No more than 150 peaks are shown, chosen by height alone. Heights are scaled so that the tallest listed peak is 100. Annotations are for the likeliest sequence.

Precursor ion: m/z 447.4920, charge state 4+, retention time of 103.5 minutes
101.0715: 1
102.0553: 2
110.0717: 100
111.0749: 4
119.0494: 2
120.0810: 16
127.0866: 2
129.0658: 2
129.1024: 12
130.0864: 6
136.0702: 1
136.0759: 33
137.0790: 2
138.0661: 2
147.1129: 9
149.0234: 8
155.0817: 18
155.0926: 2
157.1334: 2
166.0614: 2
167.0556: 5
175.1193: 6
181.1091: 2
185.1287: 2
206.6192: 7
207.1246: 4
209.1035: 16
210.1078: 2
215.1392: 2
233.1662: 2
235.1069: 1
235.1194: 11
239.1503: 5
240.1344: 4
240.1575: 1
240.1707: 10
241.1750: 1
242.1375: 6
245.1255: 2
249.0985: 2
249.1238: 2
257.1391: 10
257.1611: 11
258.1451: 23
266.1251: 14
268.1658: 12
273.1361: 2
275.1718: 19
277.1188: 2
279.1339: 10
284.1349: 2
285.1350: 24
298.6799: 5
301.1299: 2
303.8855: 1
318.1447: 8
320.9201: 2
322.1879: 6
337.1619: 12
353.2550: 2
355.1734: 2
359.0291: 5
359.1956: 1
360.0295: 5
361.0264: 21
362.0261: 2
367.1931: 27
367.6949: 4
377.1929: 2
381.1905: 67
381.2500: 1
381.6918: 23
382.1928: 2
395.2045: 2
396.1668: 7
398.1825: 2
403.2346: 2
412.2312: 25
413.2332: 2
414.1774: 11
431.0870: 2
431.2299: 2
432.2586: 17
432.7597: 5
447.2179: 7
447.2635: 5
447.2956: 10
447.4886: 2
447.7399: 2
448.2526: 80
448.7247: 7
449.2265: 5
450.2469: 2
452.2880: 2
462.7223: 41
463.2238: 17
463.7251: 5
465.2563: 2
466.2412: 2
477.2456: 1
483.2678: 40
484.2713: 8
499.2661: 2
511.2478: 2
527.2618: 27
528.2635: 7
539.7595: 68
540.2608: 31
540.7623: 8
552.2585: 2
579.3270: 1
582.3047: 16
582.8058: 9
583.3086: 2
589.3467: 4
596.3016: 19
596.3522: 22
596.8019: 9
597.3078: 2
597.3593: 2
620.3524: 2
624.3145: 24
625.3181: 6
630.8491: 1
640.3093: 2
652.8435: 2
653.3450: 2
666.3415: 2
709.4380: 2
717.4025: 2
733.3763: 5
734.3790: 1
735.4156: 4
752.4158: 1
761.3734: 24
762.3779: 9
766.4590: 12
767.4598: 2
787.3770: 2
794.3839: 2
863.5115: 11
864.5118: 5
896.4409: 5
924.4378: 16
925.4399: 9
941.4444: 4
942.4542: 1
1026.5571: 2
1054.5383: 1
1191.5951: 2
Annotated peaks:
y1 +K	147.1129
y2 +Q	275.1718
y3 +H	412.2312
y3^2+	206.6192
y4 +A	483.2678
y4^2+	242.1375
y5 +L	596.3522
y5^2+	298.6799
y6 +L	709.4380
y7 +G	766.4590
y8 +P	863.5115
y8^2+	432.2586
y11^2+ +PHY	630.8491
b2 +HF	285.1350
b3 +E	414.1774
b4 +L	527.2618
b5 +P	624.3145
b6 +H	761.3734
b6^2+	381.1905
b7 +Y	924.4378
b7^2+	462.7223
b8^2+ +P	511.2478
b9^2+ +G	539.7595
b10 +L	1191.5951
b10^2+	596.3016
b11^2+ +L	652.8435
y1-H2O	129.1024
y1-NH3	130.0864
y2-H2O	257.1611
y2-NH3	258.1451
y3-NH3	395.2045
y4-H2O	465.2563
y4-NH3	466.2412
y5-NH3	579.3270
b3-H2O	396.1668
a2	257.1391
a4	499.2661
a6	733.3763
a7	896.4409
precursor^4+	447.4886
PG-CO internal	127.0866
PG internal	155.0817
LA-CO internal	157.1334
AH-CO internal	181.1091
LA internal	185.1287
PH-CO internal	207.1246
AH internal	209.1035
PH internal	235.1194
FE-CO internal	249.1238
HQ internal	266.1251
PGL internal	268.1658
HY-CO internal	273.1361
FE internal	277.1188
HY internal	301.1299
YPG internal	318.1447
LAH internal	322.1879
AHQ internal	337.1619
PGLL internal	381.2500
PHY internal	398.1825
YPGL internal	431.2299
LAHQ internal	450.2469
PGLLA internal	452.2880
ELPH internal	477.2456
PHYPG internal	552.2585
PGLLAH internal	589.3467
imm. Q	101.0715
imm. E	102.0553
imm. H	110.0717
imm. F	120.0810
imm. Y	136.0759
imm. H M+1	111.0749
imm. Y M+1	137.0790
AH internal M+1	210.1078
b6^2+ M+1	381.6918
b6^2+ M+2	382.1928
y3 M+1	413.2332
y8^2+ M+1	432.7597
precursor^4+ M+1	447.7399
b7^2+ M+1	463.2238
b7^2+ M+2	463.7251
y4 M+1	484.2713
b4 M+1	528.2635
b9^2+ M+1	540.2608
b9^2+ M+2	540.7623
b10^2+ M+1	596.8019
b10^2+ M+2	597.3078
y5 M+1	597.3593
b5 M+1	625.3181
b11^2+ M+1	653.3450
a6 M+1	734.3790
b6 M+1	762.3779
y7 M+1	767.4598
y8 M+1	864.5118
b7 M+1	925.4399
Candidates, best first:
1. HFELPHYPGLLAHQK	high, 99%
Molecular formula: C85H123N23O20; Calculated mass: 1785.9315 Da; Cleavages seen: 13 of 14; Protein's organism: Homo sapiens; Precursor neutral mass: 1785.939 Da; Residues whose order the peaks leave open: H1-F2

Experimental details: Biological source: Homo sapiens. Precursor fragmentation: HCD.